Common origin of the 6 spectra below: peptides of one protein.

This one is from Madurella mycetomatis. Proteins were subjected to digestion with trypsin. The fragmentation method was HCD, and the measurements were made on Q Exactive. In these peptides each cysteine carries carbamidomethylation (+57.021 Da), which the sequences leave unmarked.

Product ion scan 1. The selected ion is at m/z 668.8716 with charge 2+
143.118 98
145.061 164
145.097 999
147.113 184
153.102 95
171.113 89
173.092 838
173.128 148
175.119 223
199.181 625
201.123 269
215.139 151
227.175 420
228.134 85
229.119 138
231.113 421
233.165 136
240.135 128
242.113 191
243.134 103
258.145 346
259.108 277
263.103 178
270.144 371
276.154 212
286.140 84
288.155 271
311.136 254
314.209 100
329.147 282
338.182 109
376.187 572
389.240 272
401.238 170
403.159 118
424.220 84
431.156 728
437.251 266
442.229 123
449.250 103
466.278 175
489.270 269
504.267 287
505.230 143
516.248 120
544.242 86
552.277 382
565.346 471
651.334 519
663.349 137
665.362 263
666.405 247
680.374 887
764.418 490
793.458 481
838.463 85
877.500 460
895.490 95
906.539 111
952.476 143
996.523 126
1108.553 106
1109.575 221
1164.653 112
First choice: TASSIIIFDLEK (prob. 99%)
Annotation:
a2 145.097
y1 147.113
b2 173.092
b3-18 242.113
y2-18 258.145
SSI-18 internal 270.144
y2 276.154
SSI internal 288.155
SII internal 314.209
b4-18 329.147
IFD internal 376.187
y3 389.240
SSII internal 401.238
b5-18 442.229
IIFD internal 489.270
y4 504.267
FDLE internal 505.230
y5 651.334
y6 764.418
y7 877.500
y10 1164.653

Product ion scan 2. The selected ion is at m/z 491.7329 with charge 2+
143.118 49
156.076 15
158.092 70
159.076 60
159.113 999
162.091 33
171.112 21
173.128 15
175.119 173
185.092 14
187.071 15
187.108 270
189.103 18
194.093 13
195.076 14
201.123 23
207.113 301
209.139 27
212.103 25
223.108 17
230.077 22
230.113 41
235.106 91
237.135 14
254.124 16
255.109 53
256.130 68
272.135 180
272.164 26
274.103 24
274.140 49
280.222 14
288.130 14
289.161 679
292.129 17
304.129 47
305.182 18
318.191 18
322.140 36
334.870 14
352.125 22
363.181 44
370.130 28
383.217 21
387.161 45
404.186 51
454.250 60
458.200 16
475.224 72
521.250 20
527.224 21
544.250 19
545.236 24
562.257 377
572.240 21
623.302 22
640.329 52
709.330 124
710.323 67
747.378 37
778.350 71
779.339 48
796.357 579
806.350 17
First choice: SVSFSADNR (prob. 99%)
Annotation:
y1-17 158.092
SA internal 159.076
a2 159.113
y1 175.119
AD internal 187.071
b2 187.108
SF-28 internal 207.113
DN internal 230.077
SF internal 235.106
b3-18 256.130
y2-17 272.135
SAD internal 274.103
b3 274.140
y2 289.161
SFS-18 internal 304.129
SFS internal 322.140
y3-17 387.161
y3 404.186
y4-17 458.200
y4 475.224
y5-18 544.250
y5-17 545.236
y5 562.257
y6 709.330
y7-18 778.350
y7 796.357

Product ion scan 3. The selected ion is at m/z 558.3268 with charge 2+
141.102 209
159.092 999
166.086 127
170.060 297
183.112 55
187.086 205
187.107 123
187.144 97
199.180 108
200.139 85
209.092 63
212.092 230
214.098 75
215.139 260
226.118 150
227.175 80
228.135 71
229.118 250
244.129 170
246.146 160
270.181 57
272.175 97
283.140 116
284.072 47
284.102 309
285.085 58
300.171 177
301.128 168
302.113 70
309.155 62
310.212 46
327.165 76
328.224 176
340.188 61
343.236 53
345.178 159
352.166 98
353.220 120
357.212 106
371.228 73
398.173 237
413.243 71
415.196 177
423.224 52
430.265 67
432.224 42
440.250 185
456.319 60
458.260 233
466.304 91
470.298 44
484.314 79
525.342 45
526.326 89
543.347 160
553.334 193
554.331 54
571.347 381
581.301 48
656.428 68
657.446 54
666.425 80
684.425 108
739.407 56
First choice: DKTLIIWNL (prob. 99%)
Annotation:
imm(W) 159.092
b2-18 226.118
y2-18 228.135
y2-17 229.118
b2 244.129
y2 246.146
TLI-18 internal 310.212
b3-18 327.165
TLI internal 328.224
KTL internal 343.236
b3 345.178
y3-17 415.196
a4 430.265
y3 432.224
b4-18 440.250
KTLI internal 456.319
b4 458.260
a5 543.347
b5-18 553.334
b5 571.347
b6-18 666.425
b6 684.425

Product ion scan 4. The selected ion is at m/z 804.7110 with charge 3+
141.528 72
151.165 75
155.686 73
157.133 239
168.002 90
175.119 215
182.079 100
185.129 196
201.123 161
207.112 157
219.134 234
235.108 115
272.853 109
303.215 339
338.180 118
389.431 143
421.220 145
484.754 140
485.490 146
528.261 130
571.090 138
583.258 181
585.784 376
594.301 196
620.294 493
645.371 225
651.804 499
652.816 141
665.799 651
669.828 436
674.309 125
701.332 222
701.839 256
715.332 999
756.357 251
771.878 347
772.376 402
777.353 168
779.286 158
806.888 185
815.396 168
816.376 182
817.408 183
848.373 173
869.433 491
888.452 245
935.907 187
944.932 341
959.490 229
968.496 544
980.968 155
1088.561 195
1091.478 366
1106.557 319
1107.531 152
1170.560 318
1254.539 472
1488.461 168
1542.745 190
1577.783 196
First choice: SLHGHSHIVSDCVISSDGAYALS (prob. 99%)
Annotation:
b2 201.123
y2 219.134
b3 338.180
b9^2+ 484.754
b11^2+ 585.784
b12^2+ 665.799
b13^2+ 715.332
b7 756.357
b14^2+ 771.878
b14^2+ iso1 772.376
b15^2+ 815.396
b8 869.433
b18^2+ 944.932
b9 968.496
b11 1170.560
b14 1542.745

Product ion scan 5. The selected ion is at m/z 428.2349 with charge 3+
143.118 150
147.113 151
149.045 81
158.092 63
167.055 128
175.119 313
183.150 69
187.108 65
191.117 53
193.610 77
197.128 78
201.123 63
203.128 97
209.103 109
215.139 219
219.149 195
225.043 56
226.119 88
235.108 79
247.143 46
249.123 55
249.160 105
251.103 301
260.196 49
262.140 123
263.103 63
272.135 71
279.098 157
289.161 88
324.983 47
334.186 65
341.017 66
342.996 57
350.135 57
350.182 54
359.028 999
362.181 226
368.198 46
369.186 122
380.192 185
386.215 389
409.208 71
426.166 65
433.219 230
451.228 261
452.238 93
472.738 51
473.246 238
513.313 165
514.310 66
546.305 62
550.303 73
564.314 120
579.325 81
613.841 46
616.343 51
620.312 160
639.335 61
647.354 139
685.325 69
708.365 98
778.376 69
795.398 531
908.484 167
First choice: EIHALVFSPNR (prob. 99%)
Annotation:
y1-17 158.092
y1 175.119
y3^2+ 193.610
a2 215.139
b4^2+ 226.119
y2-17 272.135
y2 289.161
b3-18 362.181
y3-17 369.186
b3 380.192
y3 386.215
b4-18 433.219
b4 451.228
y4 473.246
b5-18 546.305
b5 564.314
y5 620.312

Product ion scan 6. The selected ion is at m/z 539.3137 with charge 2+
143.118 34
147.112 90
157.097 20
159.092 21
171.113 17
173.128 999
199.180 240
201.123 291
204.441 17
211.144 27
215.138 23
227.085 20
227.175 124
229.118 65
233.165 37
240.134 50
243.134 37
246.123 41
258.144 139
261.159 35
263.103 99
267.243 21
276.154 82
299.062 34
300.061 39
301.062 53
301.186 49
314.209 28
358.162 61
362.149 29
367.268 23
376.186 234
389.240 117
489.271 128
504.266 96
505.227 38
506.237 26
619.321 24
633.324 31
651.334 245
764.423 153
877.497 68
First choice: SIIIFDLEK (prob. 99%)
Annotation:
y1 147.112
a2 173.128
II-28 internal 199.180
b2 201.123
LE-28 internal 215.138
II internal 227.175
DL internal 229.118
IF-28 internal 233.165
LE internal 243.134
y2-18 258.144
IF internal 261.159
FD internal 263.103
y2 276.154
b3 314.209
DLE internal 358.162
IFD internal 376.186
y3 389.240
IIFD internal 489.271
y4 504.266
FDLE internal 505.227
y5-18 633.324
y5 651.334
y6 764.423
y7 877.497

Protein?
Guanine nucleotide-binding protein subunit beta-like protein (MMYC01_202663, A0A175WCS6).

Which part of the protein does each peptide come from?
DKTLIIWNL (37-45), SLHGHSHIVSDCVISSDGAYALS (58-80), SVSFSADNR (110-118), EIHALVFSPNR (235-245), TASSIIIFDLEK (252-263), SIIIFDLEK (255-263).

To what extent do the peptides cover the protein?
The protein has 316 residues and they cover 64 of them (20%).